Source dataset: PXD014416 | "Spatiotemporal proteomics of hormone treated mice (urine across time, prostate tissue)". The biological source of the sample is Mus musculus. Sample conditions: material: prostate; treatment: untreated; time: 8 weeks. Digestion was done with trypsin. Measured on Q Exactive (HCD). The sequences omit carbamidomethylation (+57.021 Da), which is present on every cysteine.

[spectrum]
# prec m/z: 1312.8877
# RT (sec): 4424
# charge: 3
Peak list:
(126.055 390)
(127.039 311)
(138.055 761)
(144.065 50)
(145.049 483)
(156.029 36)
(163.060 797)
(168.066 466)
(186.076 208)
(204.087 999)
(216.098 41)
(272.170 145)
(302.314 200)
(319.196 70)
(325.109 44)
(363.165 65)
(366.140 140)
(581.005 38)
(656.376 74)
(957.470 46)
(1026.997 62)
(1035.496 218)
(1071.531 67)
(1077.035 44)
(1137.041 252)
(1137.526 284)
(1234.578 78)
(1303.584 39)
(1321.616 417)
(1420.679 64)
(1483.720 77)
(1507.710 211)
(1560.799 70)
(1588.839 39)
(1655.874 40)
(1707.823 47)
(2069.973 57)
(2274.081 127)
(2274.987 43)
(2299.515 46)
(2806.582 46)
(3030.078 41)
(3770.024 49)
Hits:
#1 TN[+1864.6342]FSLSVSYNWDTHVTAK as its M+2 isotope	0.90
Modifications: an N-glycan of composition HexNAc2Hex9 on N2
Elemental formula: C163H252N26O85
Explained intensity: 56%
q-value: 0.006
Protein: Mucin-2 (Fcgbpl1, E9PVG8)
Protein positions: 557-574
Observed mass: 3935.641 Da (M+2 peak)
Order not fixed by the main ion series: T1-N2, S4-L5, W11-D12, T13-V15, T16-K18
Identified fragments: 319.20 [y3 +TAK], 656.38 [y6 +THV], 957.47 [y8 +WD], 1071.53 [y9 +N], 1234.58 [y10 +Y], 1321.62 [y11 +S], 1420.68 [y12 +V], 1507.71 [y13 +S], 1707.82 [y15 +SL], 216.10 [b2 +TN], 363.17 [b3 +F], 138.06 [ox HexNAc fragment], 144.07 [ox HexNAc fragment], 168.07 [ox HexNAc-2H2O], 186.08 [ox HexNAc-H2O], 204.09 [ox HexNAc], 366.14 [ox HexHexNAc], 1035.50 [Y0++], 1137.04 [Y1++], 2069.97 [Y0]